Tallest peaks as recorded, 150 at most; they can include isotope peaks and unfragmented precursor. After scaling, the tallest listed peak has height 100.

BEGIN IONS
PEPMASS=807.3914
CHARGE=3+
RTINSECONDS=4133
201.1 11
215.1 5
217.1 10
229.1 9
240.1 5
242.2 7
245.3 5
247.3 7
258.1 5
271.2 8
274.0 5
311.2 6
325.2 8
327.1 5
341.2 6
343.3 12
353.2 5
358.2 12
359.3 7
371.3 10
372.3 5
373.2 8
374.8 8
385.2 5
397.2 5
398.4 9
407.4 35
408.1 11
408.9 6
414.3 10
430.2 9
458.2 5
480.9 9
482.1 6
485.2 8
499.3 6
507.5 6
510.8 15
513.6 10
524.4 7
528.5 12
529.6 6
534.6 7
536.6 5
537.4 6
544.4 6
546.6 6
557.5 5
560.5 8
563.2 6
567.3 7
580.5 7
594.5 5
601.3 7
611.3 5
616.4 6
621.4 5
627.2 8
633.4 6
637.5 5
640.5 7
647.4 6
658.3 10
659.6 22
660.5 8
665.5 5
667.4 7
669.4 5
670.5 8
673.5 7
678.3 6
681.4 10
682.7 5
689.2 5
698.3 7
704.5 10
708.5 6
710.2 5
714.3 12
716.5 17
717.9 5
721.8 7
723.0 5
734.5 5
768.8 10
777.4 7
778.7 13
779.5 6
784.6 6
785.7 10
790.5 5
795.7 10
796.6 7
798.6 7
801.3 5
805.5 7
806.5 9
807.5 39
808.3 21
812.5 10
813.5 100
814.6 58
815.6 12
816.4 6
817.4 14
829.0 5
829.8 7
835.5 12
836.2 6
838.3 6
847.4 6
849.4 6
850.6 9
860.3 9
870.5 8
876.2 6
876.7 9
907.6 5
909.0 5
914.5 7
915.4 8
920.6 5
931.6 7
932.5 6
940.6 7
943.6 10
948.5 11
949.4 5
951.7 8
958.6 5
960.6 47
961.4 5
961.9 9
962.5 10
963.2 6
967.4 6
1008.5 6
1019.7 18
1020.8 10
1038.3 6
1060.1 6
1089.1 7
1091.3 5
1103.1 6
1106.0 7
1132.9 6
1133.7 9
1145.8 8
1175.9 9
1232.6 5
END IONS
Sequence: VTDGIYEGIAIGGDVFPGSTLSDH
Estimated probability: 99%
Not ruled out: none in contention
Modified residues: none | Molecular formula: C107H162N26O38 | Intensity explained: 31% | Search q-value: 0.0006 | Stretches of unproven order: V1-T2, D3-G4, I5-E7, G12-D14, S19-L21, D23-H24
Annotation: 813.5 y8 | 814.6 y8+i | 960.6 y9 | 407.4 y8(2+) | 659.6 y6 | 1019.7 b10 | 716.5 y7 | 778.7 b7 | 358.2 y3 | 835.5 b8 | 948.5 b9 | 201.1 b2 | 681.4 b14(2+) | 795.7 b16-18(2+) or y8-18 | 1020.8 b10+i | 480.9 y9(2+) | 373.2 b4 | 660.5 y6+i | 271.2 y2 | 1132.9 b11 | 949.4 b9+i

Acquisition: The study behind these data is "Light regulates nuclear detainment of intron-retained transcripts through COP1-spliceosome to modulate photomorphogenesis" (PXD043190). In terms of species, the sample is from Arabidopsis thaliana. Conditions of this sample: genotype: DCS4 overexpression (Flag tag); treatment: immunoprecipitation bait DCS4 (Flag tag). Peptides were generated by digestion with trypsin. The peptide ions were fragmented by HCD; the mass spectrometer was Orbitrap Fusion. Low-resolution MS/MS; allow 0.5 m/z on fragment masses.